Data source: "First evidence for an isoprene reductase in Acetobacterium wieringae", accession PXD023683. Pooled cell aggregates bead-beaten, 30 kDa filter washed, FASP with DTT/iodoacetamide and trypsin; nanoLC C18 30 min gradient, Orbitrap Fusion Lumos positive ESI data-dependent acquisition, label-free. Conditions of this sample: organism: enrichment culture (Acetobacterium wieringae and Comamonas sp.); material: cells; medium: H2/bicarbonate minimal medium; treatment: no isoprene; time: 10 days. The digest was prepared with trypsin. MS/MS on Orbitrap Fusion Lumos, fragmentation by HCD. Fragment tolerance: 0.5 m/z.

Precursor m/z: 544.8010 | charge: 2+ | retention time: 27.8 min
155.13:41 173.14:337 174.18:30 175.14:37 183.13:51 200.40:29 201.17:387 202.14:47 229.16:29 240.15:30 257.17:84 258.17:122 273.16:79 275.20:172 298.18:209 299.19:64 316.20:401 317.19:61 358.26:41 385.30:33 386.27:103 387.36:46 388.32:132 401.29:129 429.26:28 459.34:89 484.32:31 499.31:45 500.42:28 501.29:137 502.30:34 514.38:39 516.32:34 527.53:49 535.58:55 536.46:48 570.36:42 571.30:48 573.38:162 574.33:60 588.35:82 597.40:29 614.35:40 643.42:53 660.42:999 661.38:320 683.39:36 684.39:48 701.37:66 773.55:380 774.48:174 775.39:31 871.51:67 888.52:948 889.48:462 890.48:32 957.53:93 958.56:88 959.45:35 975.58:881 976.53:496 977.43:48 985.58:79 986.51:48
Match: LSDISNAIQK (confidence 0.99)
PTMs: none; Chemical formula: C46H81N13O17; Cleavages seen: 8 of 9; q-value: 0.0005; Order not fixed by the main ion series: Q9-K10
Peak assignments:
a2: 173.14
b2-H2O: 183.13
b2: 201.17
y2-H2O: 257.17
y2-NH3: 258.17
y2: 275.20
b3-H2O: 298.18
b3: 316.20
y3: 388.32
a4: 401.29
b4: 429.26
y4: 459.34
b5: 516.32
y5: 573.38
y5 13C: 574.33
y6-NH3: 643.42
y6: 660.42
y6 13C: 661.38
b7-H2O: 683.39
b7-NH3: 684.39
b7: 701.37
y7: 773.55
y7 13C: 774.48
y8-NH3: 871.51
y8: 888.52
y8 13C: 889.48
y9-H2O: 957.53
y9: 975.58
y9 13C: 976.53